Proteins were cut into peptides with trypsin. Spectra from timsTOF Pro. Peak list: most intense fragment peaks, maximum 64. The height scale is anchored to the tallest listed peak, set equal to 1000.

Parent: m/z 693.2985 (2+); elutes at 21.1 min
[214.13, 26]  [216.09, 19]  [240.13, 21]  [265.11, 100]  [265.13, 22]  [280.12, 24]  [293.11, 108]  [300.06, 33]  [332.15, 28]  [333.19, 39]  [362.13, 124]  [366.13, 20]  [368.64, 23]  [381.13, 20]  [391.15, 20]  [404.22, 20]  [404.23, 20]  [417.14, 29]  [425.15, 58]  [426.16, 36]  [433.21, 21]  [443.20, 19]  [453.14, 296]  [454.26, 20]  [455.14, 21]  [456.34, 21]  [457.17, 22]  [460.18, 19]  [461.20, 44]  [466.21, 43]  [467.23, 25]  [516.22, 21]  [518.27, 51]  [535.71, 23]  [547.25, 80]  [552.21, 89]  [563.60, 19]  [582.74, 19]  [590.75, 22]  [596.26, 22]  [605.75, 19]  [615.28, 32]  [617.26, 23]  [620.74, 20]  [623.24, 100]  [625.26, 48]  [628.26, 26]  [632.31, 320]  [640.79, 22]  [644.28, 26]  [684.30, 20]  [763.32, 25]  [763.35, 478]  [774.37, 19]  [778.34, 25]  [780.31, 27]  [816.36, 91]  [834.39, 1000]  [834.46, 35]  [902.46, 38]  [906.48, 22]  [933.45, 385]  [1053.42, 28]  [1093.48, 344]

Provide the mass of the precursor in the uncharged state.
1384.582 Da, obtained as 2 × (m/z − 1.00728).

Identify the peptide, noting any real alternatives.
YEC(cam)VAMNNAGTR
ID confidence: 99%

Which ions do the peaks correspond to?
265.11 [a2], 293.11 [b2], 333.19 [y3], 404.22 [y4], 425.15 [a3], 453.14 [b3], 460.18 [EC(cam)VA internal], 467.23 [y9(2+)], 518.27 [y5], 547.25 [y10(2+)], 552.21 [b4], 615.28 [y6-NH3], 623.24 [b5], 632.31 [y6], 684.30 [parent-H2O(2+)], 763.35 [y7], 816.36 [y8-H2O], 834.39 [y8], 933.45 [y9], 1053.42 [b9], 1093.48 [y10]